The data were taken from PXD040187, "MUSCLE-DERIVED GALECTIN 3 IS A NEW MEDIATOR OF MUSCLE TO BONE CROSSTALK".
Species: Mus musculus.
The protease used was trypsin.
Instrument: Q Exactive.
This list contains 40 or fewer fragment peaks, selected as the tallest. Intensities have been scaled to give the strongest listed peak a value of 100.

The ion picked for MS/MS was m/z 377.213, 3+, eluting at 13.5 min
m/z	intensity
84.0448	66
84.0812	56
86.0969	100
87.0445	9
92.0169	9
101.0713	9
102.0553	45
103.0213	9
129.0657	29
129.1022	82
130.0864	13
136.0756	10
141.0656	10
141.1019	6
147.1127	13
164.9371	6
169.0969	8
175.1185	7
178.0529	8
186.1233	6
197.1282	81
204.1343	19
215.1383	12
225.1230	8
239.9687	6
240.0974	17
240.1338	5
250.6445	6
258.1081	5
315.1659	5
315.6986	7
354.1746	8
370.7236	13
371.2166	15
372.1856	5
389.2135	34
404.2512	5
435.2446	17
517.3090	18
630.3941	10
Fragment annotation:
* 147.1127 = y1
* 204.1343 = y2
* 389.2135 = y4
* 517.3090 = y5
* 630.3941 = y6
* 315.6986 = y6++
* 129.1022 = y1-H2O
* 130.0864 = y1-NH3
* 186.1233 = y2-H2O
* 315.1659 = y3-NH3
* 372.1856 = y4-NH3
* 250.6445 = y5-NH3++
* 435.2446 = y8-H2O++
* 225.1230 = b2-H2O
* 102.0553 = a1
* 215.1383 = a2
* 240.0974 = internal EQ-H2O
* 258.1081 = internal EQ
* 84.0448 = immonium E-H2O
* 84.0812 = immonium K-NH3
* 86.0969 = immonium L/I
* 101.0713 = immonium Q
Top hit: ELEQLKGQGK
Est. probability: 0.99
Elemental formula: C48H84N14O17; Theoretical neutral mass: 1128.6139 Da; Intensity explained: 69%; Backbone bonds with an ion: 5 of 9; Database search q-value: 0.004; Species: Mus musculus; Neutral mass: 1128.617 Da; Termini: one end was not made by the enzyme